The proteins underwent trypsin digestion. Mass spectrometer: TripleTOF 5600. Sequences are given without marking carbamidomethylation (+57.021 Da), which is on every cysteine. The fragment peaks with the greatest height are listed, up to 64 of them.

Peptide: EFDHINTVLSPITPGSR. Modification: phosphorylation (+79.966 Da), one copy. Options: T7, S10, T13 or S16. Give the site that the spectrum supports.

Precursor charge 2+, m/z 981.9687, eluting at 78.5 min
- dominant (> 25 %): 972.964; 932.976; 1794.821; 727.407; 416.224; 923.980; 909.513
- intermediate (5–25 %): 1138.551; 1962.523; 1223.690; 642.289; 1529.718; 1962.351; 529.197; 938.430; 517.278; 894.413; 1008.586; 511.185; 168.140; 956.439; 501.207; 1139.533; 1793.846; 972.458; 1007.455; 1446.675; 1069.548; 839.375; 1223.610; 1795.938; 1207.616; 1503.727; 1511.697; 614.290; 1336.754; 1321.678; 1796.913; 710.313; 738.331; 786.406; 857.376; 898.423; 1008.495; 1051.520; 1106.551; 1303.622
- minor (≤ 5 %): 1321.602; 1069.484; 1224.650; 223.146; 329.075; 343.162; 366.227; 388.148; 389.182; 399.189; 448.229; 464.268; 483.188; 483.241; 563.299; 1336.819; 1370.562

Checked against y8 at 894.413, b8 at 956.439 and b9 at 1069.548: S10 fits, no fit for T7. S10 accounts for y5 at 517.278, y7 at 727.407 and b12 at 1446.675, which T13 cannot do. S10, not S16, is consistent with y4 at 416.224, y5 at 517.278 and y7 at 727.407. Site assignment: S10 (EFDHINTVLS(ph)PITPGSR).

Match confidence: 0.99
Identified fragments:
internal-TPGS: 343.162
y4: 416.224
a4: 501.207
b4-H2O: 511.185
y5: 517.278
b4: 529.197
a5: 614.290
b5: 642.289
y7: 727.407
b6-H2O: 738.331
y14 2+: 786.406
b7-H2O: 839.375
b7: 857.376
y8: 894.413
y9-H3PO4: 909.513
parent-H3PO4 2+: 932.976
b8-H2O: 938.430
b8: 956.439
parent-H2O 2+: 972.964
y10-H3PO4: 1008.586
b9-H2O: 1051.520
b9: 1069.548
y10: 1106.551
b10-H3PO4: 1138.551
y11: 1207.616
y12-H3PO4: 1223.690
y12-H2O: 1303.622
y13-H3PO4: 1336.754
b12: 1446.675
b13-H2O: 1529.718